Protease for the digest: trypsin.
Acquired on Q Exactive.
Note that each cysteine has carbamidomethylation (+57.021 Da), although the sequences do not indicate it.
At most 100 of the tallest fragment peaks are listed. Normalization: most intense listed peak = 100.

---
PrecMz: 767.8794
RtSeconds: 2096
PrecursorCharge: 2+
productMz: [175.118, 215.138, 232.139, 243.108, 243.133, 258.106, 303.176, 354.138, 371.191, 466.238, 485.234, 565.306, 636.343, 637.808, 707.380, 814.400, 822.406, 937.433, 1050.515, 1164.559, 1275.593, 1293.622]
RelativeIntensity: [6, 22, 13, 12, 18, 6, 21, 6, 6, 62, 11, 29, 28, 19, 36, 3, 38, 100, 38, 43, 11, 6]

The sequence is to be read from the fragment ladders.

The neutral mass of the precursor (m/z 767.8794, 2+) is 1533.744 Da.

Stepping through the y ions from the C-terminus, beginning from water plus a proton (19.018):
y1 175.118: +156.100 = R
y2 232.139: +57.021 = G
y3 303.176: +71.037 = A
y4 466.238: +163.062 = Y
y5 565.306: +99.068 = V
y6 636.343: +71.037 = A
y7 707.380: +71.037 = A
y8 822.406: +115.026 = D
y9 937.433: +115.027 = D
y10 1050.515: +113.082 = L/I
y11 1164.559: +114.044 = N
Intact peptide (MH+) less the final y ion: 370.19 = a gap of unknown composition

For the b series, read from the N-terminus and start from a proton (1.007):
b2 243.133: +242.126 = a gap that may be E + L/I, or K + N (this step gives no order)
b3 371.191: +128.058 = Q
b4 485.234: +114.043 = N

Combined: <gap 242.126>QNLDDAAVYAGR. These steps give only the mass of each gap. L is written for L/I.

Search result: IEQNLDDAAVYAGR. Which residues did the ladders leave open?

Gap 242.126 -> IE (242.127)
Total: 1533.742 Da calculated, 1533.744 Da from the precursor.

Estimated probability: 99%
Identified fragments:
937.433	y9
466.238	y4
1164.559	y11
822.406	y8
1050.515	y10
707.380	y7
565.306	y5
636.343	y6
215.138	a2
303.176	y3
637.808	y12-H2O 2+
243.133	b2
232.139	y2
243.108	internal-QN
485.234	b4
1275.593	y12-NH3
371.191	b3
258.106	internal-EQ
175.118	y1